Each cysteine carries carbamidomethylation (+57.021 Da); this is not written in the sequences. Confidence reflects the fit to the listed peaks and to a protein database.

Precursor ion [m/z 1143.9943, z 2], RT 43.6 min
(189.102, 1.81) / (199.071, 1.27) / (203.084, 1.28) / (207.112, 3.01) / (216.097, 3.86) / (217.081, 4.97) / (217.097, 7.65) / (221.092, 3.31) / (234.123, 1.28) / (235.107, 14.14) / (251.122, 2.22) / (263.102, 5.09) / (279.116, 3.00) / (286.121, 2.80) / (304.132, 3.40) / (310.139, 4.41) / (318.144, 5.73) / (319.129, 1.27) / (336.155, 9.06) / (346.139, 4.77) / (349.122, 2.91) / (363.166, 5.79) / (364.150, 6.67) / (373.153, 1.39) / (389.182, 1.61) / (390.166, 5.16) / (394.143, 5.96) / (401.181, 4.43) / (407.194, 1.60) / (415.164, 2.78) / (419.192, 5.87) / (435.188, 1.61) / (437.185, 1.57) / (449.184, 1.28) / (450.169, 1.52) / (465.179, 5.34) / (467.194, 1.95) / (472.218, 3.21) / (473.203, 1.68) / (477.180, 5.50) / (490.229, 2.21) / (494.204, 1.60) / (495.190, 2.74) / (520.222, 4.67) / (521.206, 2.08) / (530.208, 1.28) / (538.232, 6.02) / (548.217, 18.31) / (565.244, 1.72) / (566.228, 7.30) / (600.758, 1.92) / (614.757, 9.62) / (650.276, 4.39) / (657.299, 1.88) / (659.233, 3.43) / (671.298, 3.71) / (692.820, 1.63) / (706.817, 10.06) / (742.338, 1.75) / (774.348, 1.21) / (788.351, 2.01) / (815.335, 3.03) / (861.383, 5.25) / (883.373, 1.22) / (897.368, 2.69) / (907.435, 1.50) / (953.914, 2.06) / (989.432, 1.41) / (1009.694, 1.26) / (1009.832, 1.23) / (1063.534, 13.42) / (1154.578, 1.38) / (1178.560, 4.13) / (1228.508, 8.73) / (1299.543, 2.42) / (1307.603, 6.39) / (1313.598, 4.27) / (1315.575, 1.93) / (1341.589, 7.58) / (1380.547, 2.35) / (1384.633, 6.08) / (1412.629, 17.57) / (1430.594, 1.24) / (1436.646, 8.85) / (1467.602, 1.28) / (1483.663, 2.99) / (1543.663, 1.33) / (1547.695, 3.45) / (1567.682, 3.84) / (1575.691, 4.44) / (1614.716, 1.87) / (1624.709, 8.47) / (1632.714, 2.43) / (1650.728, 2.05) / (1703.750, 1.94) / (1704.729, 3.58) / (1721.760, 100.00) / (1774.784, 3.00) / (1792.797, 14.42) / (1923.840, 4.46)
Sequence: TN[Deamidated]FMAPGMEEDRPMGQIAYGA
Probability correct: 95%
PTMs: deamidation on N2 | Formula: C97H147N25O33S3 | Calculated mass: 2285.9755 Da | Precursor mass error: -0.6 ppm | Share of listed intensity explained: 63% | Protein: NADH-ubiquinone oxidoreductase 78 kDa subunit, mitochondrial (CTHT_0005960, G0RYA1) | Residues: 730-750 | Precursor neutral mass: 2285.974 Da
Ions assigned:
* 199.071 = b2-H2O
* 203.084 = internal-MA
* 207.112 = internal-AY-CO
* 217.081 = b2
* 221.092 = internal-YG
* 235.107 = internal-AY
* 251.122 = internal-FM-CO
* 263.102 = internal-N[Deamidated]F
* 279.116 = internal-FM
* 286.121 = internal-PGM
* 310.139 = y3
* 336.155 = a3
* 346.139 = b3-H2O
* 363.166 = y4-H2O
* 364.150 = b3
* 394.143 = internal-N[Deamidated]FM
* 415.164 = internal-PGME
* 465.179 = internal-N[Deamidated]FMA
* 467.194 = a4
* 477.180 = b4-H2O
* 495.190 = b4
* 538.232 = a5
* 548.217 = b5-H2O
* 566.228 = b5
* 659.233 = internal-PGMEED
* 861.383 = y16++
* 897.368 = b16++
* 907.435 = y9
* 953.914 = b17++
* 989.432 = b18++
* 1063.534 = y10
* 1178.560 = y11
* 1307.603 = y12
* 1380.547 = b12
* 1436.646 = y13
* 1567.682 = y14
* 1624.709 = y15
* 1703.750 = y16-H2O
* 1704.729 = y16-NH3
* 1721.760 = y16
* 1774.784 = y17-H2O
* 1792.797 = y17
* 1923.840 = y18

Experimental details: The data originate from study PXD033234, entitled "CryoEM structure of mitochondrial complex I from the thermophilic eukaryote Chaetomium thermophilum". The sample comes from Thermochaetoides thermophila. The sample: material: purified mitochondrial complex I. The sample was digested using trypsin. How were the spectra acquired? On Orbitrap Fusion Lumos, using HCD.